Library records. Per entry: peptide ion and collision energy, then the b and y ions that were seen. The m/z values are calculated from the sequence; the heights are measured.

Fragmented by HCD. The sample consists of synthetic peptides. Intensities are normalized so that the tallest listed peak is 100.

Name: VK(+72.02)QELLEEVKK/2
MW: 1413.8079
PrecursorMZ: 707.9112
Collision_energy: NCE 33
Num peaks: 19
147.113 16 y1
275.208 27 y2
300.192 80 b2
374.276 16 y3
428.250 17 b3
503.319 16 y4
557.293 11 b4
632.361 25 y5
658.377 38 y10^2
670.377 7 b5
745.445 34 y6
783.461 81 b6
858.529 35 y7
912.504 3 b7
987.572 62 y8
1041.546 5 b8
1115.631 100 y9
1140.615 1 b9
1315.747 9 y10

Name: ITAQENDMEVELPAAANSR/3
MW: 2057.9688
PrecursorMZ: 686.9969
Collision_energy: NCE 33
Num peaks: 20
175.119 5 y1
215.139 2 b2
262.151 2 y2
343.683 4 y7^2
376.194 1 y3
400.225 1 y8^2
414.235 1 b4
447.231 2 y4
518.268 3 y5
543.277 1 b5
589.305 4 y6
644.322 1 y12^2
686.358 100 y7
772.347 1 b7
799.442 2 y8
903.388 1 b8
928.485 2 y9
1027.553 1 y10
1032.430 3 b9
1131.499 1 b10

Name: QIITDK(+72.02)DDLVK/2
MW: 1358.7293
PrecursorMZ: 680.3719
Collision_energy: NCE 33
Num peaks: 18
147.113 47 y1
242.150 37 b2
246.181 13 y2
355.234 7 b3
359.265 11 y3
386.216 6 b6^2
474.292 23 y4
503.259 8 y8^2
589.319 15 y5
607.319 3 b10^2
789.435 43 y6
886.452 8 b7
904.462 49 y7
1001.479 5 b8
1005.510 99 y8
1118.594 100 y9
1213.631 11 b10
1231.678 5 y10

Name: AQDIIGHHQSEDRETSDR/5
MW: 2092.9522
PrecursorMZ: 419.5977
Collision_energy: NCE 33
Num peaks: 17
175.119 35 y1
200.103 15 b2
315.130 23 b3
377.178 5 y3
382.188 22 y6^2
439.702 34 y7^2
453.868 31 y11^3
478.226 11 y4
499.554 27 y12^3
518.561 40 y13^3
547.739 19 y9^2
556.256 26 y14^3
607.268 6 y5
611.768 40 y10^2
680.298 100 y11^2
748.827 6 y12^2
777.338 12 y13^2

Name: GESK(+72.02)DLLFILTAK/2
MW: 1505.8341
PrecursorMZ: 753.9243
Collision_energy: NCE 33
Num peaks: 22
147.113 20 y1
187.071 43 b2
218.150 25 y2
274.103 6 b3
319.198 64 y3
432.282 62 y4
474.219 3 b4
538.287 3 b9^2
545.366 35 y5
589.246 9 b5
617.376 3 y10^2
692.434 70 y6
702.330 6 b6
805.518 67 y7
815.415 3 b7
918.602 45 y8
962.483 5 b8
1033.629 100 y9
1075.567 6 b9
1188.651 3 b10
1233.745 15 y10
1320.777 18 y11

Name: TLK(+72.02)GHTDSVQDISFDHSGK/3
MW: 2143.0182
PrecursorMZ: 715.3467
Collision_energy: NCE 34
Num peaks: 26
147.113 19 y1
204.134 5 y2
215.139 20 b2
291.166 23 y3
389.180 5 y7^2
413.209 7 b7^2
415.255 7 b3
428.225 44 y4
472.277 6 b4
543.252 18 y5
609.336 21 b5
627.802 18 b11^2
690.321 29 y6
710.383 6 b6
777.353 100 y7
825.410 16 b7
890.437 39 y8
912.442 39 b8
965.451 27 y17^2
1005.464 53 y9
1011.511 22 b9
1133.522 7 y10
1139.569 7 b10
1232.591 6 y11
1254.596 33 b11
1434.650 6 y13

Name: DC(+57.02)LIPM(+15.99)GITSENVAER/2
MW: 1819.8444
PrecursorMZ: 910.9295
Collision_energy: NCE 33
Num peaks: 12
175.119 55 y1
304.162 6 y2
389.149 15 b3
502.233 16 b4
588.310 11 y5
660.317 53 y12^2
804.385 23 y7
905.432 48 y8
1018.516 8 y9
1075.538 47 y10
1222.573 11 y11
1319.626 100 y12

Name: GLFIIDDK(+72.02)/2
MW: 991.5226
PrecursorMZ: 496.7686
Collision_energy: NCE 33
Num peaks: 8
171.113 25 b2
318.181 23 b3
334.161 96 y2
411.716 2 y6^2
449.188 60 y3
562.272 100 y4
675.356 58 y5
822.424 44 y6

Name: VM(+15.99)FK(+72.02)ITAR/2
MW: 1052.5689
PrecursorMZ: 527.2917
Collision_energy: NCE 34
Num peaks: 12
175.119 100 y1
246.156 4 y2
247.111 15 b2
330.706 4 y5^2
347.204 16 y3
394.180 4 b3
404.240 6 y6^2
460.288 22 y4
660.404 28 y5
807.472 91 y6
879.464 3 b7
954.508 5 y7